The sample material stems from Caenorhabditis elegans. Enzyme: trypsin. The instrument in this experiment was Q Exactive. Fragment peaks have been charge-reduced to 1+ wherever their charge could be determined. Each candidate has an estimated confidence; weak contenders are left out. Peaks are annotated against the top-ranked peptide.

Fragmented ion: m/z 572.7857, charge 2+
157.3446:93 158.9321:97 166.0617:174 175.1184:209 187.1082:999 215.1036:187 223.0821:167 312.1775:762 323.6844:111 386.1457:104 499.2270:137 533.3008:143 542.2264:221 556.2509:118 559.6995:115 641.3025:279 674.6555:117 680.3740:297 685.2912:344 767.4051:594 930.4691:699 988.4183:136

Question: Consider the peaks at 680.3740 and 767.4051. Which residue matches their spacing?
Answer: Difference 87.0311, in line with serine (S) (residue mass 87.0320).

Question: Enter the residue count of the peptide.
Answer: 10 residues long.

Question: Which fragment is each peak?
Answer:
mz,ion
175.1184,y1
187.1082,a2
215.1036,b2
533.3008,y5
680.3740,y6
767.4051,y7
930.4691,y8

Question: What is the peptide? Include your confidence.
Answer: DVYSFSLASR (0.99)

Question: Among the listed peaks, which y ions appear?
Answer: y1, y5, y6, y7 and y8.

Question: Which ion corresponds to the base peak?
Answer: m/z 187.1082, ion a2, the first 2 residues (DV), charge 1+, minus CO.

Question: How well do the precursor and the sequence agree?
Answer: With a calculated m/z of 572.7853, the error comes to +0.7 ppm.